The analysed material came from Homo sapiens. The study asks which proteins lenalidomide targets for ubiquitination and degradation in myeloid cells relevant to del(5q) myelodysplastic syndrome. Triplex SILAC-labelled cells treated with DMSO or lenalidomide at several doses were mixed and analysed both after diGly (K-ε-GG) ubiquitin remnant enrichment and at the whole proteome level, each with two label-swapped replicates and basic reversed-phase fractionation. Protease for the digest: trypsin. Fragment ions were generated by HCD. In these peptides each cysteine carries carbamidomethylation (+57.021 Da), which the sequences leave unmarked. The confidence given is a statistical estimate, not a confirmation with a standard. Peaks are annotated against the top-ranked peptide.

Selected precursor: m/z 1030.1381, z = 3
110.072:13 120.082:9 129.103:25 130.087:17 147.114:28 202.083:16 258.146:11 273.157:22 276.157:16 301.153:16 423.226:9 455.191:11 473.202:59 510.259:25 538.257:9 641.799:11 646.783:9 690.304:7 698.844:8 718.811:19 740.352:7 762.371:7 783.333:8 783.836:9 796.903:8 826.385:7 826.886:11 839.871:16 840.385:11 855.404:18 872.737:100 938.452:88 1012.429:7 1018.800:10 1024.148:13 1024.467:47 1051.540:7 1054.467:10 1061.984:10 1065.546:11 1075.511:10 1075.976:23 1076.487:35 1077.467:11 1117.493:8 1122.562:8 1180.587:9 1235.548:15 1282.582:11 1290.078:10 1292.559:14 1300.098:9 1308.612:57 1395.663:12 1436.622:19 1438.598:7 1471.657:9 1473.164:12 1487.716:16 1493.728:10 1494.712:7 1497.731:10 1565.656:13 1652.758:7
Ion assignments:
110.072 → immonium H
120.082 → immonium F
129.103 → y1-H2O
130.087 → y1-NH3
147.114 → y1
202.083 → b3
258.146 → y2-H2O
273.157 → a4
276.157 → y2
301.153 → b4
423.226 → y3
455.191 → b6-H2O
473.202 → b6
510.259 → y4
538.257 → y9++
641.799 → b13++
646.783 → y11++
690.304 → y12++
718.811 → y13++
740.352 → y6
762.371 → b15++
783.333 → y14++
783.836 → y14++ 13C
826.886 → b16++
855.404 → b9
938.452 → y8
1012.429 → y18++
1024.148 → p-H2O+++
1024.467 → p-NH3+++
1065.546 → b11
1075.511 → y9
1075.976 → b21++
1076.487 → b21++ 13C
1117.493 → y20++
1122.562 → b12
1235.548 → y10
1282.582 → b13
1290.078 → b25++
1292.559 → y11
1300.098 → y23-NH3++
1308.612 → y23++
1395.663 → b14
1436.622 → y13
1471.657 → b28++
1565.656 → y14
1652.758 → b16
Proposed sequence: SGGVGDPREPLGCLQEGSGCHPTTESFEK
Chance of being right: 99%
Monoisotopic mass: 3087.3662 Da
Error: +8.5 ppm
Cleavages seen: 20 of 28
Protein match: tRNA-splicing endonuclease subunit Sen2 (TSEN2, Q8NCE0)
Protein positions: 180-208
Organism: Homo sapiens
Precursor neutral mass: 3087.392 Da